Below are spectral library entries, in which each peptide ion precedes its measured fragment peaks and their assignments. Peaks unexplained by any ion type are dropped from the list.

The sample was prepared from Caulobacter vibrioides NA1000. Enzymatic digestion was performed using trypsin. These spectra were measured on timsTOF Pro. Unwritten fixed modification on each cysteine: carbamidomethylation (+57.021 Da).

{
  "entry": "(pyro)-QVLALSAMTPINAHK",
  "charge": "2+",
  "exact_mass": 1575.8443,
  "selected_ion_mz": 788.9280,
  "peak_mz": [324.191,395.228,911.473,508.311,1069.547,1576.852,982.517,679.387,648.374,577.337,535.278,367.235,469.254,296.201,797.430,627.339,1051.540,595.354],
  "i": [999,878,823,819,796,726,509,476,420,417,248,174,144,107,106,93,69,60],
  "annotation": ["b3","b4","y8","b5","y10","p","y9","y6","b7-H2O","b6-H2O","y10^2","a4","y4","a3","b8","y12^2","y10-H2O","b6"]
}
Chance of being right: 0.99

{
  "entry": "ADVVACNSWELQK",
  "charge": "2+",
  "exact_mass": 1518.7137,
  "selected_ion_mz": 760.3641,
  "peak_mz": [1135.517,1064.482,286.138,385.206,904.453,1519.719,456.244,1234.590,517.297,703.376,388.256,790.408,357.213,258.145,428.251,616.271,275.168,1047.461,1333.651,817.344],
  "i": [999,665,611,399,278,235,227,221,207,190,178,165,130,128,119,90,82,74,69,68],
  "annotation": ["y9","y8","b3","b4","y7","p","b5","y10","y4","y5","y3","y6","a4","a3","a5","b6","y2","y8-NH3","y11","b8"]
}
Chance of being right: 0.99

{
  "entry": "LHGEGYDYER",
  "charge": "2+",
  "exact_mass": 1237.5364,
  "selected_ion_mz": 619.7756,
  "peak_mz": [1238.547,1125.458,988.399,251.149,802.337,467.227,308.170,437.210,745.316,565.223,409.221,772.324,223.157,494.237,931.369,450.199],
  "i": [999,559,386,167,69,38,31,25,22,20,19,17,15,14,10,10],
  "annotation": ["p","y9","y8","b2","y6","y3","b3","b4","y5","y4-NH3","a4","b7","a2","b5","y7","y3-NH3"]
}
Chance of being right: 0.99

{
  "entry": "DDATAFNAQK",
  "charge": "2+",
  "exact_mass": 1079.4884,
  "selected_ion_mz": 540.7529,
  "peak_mz": [678.358,607.318,460.251,779.407,385.136,231.059,302.100,947.457,661.330,532.233,850.449,590.292,346.210],
  "i": [999,816,458,316,294,245,206,182,160,126,114,78,64],
  "annotation": ["y6","y5","y4","y7","b4-H2O","b2","b3","y9-H2O","y6-NH3","p-NH3^2","y8","y5-NH3","y3"]
}
Chance of being right: 0.99